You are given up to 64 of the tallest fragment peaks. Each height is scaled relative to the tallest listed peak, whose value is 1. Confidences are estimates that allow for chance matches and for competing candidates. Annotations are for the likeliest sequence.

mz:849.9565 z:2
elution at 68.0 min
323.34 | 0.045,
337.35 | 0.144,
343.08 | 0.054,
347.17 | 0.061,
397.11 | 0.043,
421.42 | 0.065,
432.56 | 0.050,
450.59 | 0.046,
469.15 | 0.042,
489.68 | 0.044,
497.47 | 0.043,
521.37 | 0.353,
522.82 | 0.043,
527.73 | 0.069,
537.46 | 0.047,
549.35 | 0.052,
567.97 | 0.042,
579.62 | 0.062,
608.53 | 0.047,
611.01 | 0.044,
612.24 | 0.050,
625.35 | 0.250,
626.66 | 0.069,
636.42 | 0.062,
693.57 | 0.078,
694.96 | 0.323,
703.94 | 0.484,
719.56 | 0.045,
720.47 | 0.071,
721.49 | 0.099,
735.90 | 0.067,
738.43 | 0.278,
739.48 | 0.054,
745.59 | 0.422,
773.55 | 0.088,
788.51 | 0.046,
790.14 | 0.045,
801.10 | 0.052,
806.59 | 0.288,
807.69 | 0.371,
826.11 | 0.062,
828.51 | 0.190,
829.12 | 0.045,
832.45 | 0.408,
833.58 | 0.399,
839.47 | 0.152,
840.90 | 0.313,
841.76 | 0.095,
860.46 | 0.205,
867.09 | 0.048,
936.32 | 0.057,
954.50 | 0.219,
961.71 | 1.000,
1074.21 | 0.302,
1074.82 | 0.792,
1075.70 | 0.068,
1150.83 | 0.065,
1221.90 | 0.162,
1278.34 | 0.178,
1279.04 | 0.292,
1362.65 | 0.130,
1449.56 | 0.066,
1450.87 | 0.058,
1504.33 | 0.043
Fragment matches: y3 (337.35); y5 (549.35); y7 (745.59); y8 (860.46); y9 (961.71); y10 (1074.82); y11 (1221.90); y12 (1279.04); y13++ (703.94); b3 (421.42); b5 (625.35); b6 (738.43); b7 (839.47); b8 (954.50); b12 (1362.65); b6-H2O (720.47); b6-NH3 (721.49); prec-H2O++ (840.90); b6 13C (739.48); y10 13C (1075.70)
Proposed peptide: YEQGFITDPVVLSPK[Label:13C(6)] (near certain)
PTMs: a heavy SILAC label on K15
Formula: C73[13C]6H121N17O24
Calculated mass: 1697.8972 Da
Precursor error: +0.8 ppm
Matched intensity: 53%
Backbone bonds with an ion: 9 of 14
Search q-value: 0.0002
Species: Mus musculus
Measured neutral mass: 1697.898 Da
Stretches of unproven order: Y1-E2, P9-V10, V11-L12, S13-K15

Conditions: Taxon: Mus musculus. Sample details: strain: TtT/GF; material: cultured cells; silac mix: vehicle (light) and SB431542 TGFβ receptor I inhibitor (heavy); fraction: fraction 3. Enzyme: trypsin. Note that the instrument was LTQ Orbitrap. Low-resolution MS/MS; allow 0.5 m/z on fragment masses.